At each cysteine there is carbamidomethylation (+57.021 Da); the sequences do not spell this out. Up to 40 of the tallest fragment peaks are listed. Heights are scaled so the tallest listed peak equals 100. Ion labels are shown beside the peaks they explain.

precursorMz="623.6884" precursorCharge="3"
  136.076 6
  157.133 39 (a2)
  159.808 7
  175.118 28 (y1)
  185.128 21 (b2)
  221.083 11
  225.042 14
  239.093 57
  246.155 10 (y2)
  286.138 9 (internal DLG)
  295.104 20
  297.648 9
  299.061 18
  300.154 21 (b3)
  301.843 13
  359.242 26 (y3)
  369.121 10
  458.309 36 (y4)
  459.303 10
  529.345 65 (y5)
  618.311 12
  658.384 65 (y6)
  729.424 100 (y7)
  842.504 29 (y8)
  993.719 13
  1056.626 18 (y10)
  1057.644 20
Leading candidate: ALDLGM[+15.9949]PVTLIAEAVLAR
Conf.: confident
Mods: oxidation on M6
Elemental formula: C83H145N21O25S
Calculated mass: 1868.0441 Da
Error: -0.4 ppm
Share of listed intensity explained: 68%
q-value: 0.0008
Source protein: 6-phosphogluconate dehydrogenase, decarboxylating (SMACR_02832, A0A8S9A005)
Organism: Sordaria macrospora
Observed mass: 1868.043 Da
Peptide ends: one end was not made by the enzyme
Order not shown by the fragments: A1-L2, L4-V8, T9-L10

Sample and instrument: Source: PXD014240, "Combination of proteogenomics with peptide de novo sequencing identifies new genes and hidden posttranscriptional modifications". This sample is of Sordaria macrospora origin. Experimental condition: strain: R19027 (wild type); genotype: wild type; genome: PRJNA391581; material: mycelium; time: 7 days; medium: BMM liquid medium; method: trypsin digestion, pH 8. Digestion of the proteins employed trypsin.